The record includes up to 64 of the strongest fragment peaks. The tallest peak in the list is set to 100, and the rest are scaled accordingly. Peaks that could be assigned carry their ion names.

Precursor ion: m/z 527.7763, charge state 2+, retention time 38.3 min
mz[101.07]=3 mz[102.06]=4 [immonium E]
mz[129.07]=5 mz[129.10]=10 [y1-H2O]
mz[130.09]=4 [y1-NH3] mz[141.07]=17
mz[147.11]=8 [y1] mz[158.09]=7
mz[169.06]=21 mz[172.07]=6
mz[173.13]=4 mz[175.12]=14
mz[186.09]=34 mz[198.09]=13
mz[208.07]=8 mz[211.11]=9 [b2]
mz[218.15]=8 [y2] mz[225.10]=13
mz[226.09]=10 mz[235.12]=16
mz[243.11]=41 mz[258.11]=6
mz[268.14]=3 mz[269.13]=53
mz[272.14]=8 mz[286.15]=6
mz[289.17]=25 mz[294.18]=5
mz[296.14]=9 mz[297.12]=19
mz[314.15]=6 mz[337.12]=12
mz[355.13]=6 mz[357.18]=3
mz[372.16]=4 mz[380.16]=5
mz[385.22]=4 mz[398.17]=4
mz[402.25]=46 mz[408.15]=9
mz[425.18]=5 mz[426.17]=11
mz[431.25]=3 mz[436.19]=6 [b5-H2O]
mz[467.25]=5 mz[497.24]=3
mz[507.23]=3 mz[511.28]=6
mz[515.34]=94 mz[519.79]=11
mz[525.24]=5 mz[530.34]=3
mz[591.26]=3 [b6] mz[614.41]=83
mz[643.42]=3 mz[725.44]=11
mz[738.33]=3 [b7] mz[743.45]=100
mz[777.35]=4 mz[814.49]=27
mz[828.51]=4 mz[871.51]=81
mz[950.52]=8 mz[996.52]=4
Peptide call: LN(-17.03)GEGHFVAK, long shot, 35% / other, likely, 65%

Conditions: Conditions of this sample: material: bacterial cells; medium: meat simulation medium; time: exponential growth phase. The digest was prepared with trypsin. Spectra were recorded on Q Exactive HF-X using HCD fragmentation.